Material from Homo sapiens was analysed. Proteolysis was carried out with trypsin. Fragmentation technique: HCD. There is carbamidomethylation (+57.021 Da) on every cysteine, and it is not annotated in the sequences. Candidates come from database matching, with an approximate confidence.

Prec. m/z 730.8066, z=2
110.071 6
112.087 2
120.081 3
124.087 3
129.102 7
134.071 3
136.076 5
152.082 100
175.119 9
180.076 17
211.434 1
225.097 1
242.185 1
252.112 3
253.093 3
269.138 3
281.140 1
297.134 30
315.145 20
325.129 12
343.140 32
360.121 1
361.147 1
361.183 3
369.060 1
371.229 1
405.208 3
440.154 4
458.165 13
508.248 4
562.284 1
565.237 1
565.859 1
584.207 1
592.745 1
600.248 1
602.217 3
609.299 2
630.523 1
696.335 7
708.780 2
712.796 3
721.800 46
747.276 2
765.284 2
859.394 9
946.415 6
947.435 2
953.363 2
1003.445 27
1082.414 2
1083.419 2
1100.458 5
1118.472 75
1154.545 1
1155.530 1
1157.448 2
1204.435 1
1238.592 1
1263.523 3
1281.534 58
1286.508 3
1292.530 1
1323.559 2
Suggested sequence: (+42.01)-HYDGSYSTFGER
Confidence in the match: 99%
Other contenders: none in contention
PTMs: acetylation on the N-terminus; Molecular formula: C64H85N17O23; Organism: Homo sapiens
Fragment ions: 152.082 [a1], 1118.472 [y10], 1281.534 [y11], 721.800 [prec-18^2], 343.140 [b2], 1003.445 [y9], 315.145 [a2], 180.076 [b1], 458.165 [b3], 325.129 [b2-18], 859.394 [y7], 175.119 [y1], 696.335 [y6], 946.415 [y8], 110.071 [Imm-H], 136.076 [Imm-Y], 1100.458 [y10-18], 440.154 [b3-18], 508.248 [y4], 602.217 [b5], 361.183 [y3], 1286.508 [b11], 120.081 [Imm-F], 1263.523 [y11-18], 1083.419 [b9-18 isotope], 765.284 [b6], 112.087 [Imm-R-17], 747.276 [b6-18], 609.299 [y5], 953.363 [b8], 1157.448 [b10], 1082.414 [b9-18], 584.207 [b5-18]